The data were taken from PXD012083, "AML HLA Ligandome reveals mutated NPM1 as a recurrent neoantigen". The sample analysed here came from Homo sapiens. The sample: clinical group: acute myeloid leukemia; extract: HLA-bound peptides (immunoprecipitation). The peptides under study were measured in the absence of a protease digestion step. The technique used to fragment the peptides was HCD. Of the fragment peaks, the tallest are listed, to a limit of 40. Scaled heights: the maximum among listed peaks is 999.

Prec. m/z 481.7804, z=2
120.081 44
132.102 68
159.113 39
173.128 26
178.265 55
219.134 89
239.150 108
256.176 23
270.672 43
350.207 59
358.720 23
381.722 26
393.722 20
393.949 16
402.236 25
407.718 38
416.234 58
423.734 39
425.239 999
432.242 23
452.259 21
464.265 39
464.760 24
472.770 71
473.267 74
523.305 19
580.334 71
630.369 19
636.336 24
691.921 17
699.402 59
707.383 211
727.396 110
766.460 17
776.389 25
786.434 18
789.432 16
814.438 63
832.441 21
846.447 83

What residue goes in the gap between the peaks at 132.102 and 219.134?
The distance between the peaks is 87.032, which fits the residue mass of serine (S), 87.032.

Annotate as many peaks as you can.
120.081 = immonium F; 132.102 = y1; 219.134 = y2; 239.150 = b2-NH3; 256.176 = b2; 270.672 = b5^2; 407.718 = b8-NH3^2; 416.234 = b8^2; 423.734 = y8-NH3^2; 432.242 = y8^2; 472.770 = parent-H2O^2; 473.267 = parent-NH3^2; 523.305 = b5-NH3; 580.334 = b6-NH3; 636.336 = y6; 707.383 = y7; 727.396 = b7-NH3; 814.438 = b8-NH3; 846.447 = y8-NH3

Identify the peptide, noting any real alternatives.
VRAGRGFSL
P(correct): 0.99
Alternative assignments: -

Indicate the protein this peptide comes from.
Large ribosomal subunit protein eL13 (RPL13, P26373), residues 70 to 78.